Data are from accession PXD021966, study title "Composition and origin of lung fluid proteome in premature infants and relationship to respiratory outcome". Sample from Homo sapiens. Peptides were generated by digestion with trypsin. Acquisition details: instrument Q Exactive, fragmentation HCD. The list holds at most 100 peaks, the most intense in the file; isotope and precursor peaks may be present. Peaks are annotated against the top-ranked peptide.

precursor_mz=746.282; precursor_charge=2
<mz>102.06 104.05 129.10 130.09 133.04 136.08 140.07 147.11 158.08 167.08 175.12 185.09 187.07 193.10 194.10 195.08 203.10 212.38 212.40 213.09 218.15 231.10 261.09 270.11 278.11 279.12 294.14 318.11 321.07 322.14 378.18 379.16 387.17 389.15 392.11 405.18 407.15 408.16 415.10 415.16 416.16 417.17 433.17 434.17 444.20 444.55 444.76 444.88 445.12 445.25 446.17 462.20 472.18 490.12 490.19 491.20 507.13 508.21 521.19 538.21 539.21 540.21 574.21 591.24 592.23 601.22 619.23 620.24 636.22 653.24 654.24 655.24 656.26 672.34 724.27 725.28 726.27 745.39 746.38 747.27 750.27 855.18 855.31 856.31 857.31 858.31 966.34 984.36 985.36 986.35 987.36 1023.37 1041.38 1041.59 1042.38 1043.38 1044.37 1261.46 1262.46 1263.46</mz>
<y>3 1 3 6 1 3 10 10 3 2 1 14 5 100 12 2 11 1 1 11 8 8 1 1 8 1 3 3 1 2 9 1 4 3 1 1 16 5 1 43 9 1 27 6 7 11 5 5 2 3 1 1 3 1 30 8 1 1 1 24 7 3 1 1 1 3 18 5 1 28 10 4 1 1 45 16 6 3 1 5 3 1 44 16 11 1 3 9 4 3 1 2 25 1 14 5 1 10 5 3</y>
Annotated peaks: no assignments
Peptide call: unidentified
Measured neutral mass: 1490.549 Da